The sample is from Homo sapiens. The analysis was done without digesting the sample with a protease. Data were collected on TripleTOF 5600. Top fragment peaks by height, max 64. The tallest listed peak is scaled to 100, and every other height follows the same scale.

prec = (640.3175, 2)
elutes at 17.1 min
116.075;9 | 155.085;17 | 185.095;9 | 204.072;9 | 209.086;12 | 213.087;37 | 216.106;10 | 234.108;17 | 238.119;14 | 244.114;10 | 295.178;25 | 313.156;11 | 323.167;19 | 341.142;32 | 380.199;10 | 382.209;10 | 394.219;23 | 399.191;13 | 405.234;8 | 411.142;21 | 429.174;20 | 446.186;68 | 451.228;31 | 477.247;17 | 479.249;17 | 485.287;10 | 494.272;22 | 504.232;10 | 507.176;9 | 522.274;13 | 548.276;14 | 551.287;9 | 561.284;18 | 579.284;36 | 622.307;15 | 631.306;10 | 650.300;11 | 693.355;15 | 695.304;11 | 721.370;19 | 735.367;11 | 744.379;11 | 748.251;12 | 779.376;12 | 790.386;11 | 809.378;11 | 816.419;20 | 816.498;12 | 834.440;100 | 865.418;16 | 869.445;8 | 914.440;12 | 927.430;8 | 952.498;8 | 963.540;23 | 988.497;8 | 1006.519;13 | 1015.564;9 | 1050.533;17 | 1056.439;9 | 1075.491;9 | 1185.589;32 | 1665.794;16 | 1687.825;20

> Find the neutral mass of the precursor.
1278.620 Da, the result of (m/z minus 1.00728) times 2.

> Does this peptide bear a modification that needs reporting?
No.

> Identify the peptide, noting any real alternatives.
1) AGPGPAAGAALPDQS, probability 99%

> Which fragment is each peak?
y2 = 234.108 | internal PGPA = 323.167 | internal PDQ = 341.142 | b5 = 380.199 | y4 = 446.186 | b6 = 451.228 | a7 = 494.272 | b7 = 522.274 | a8 = 551.287 | b8-H2O = 561.284 | b8 = 579.284 | prec-H2O 2+ = 631.306 | a10 = 693.355 | b10 = 721.370 | b11-H2O = 816.419 | b11 = 834.440

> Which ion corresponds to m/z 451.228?
Assignment for m/z 451.228: b6, i.e. the first 6 residues (AGPGPA), charge 1+.

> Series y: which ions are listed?
y2 and y4.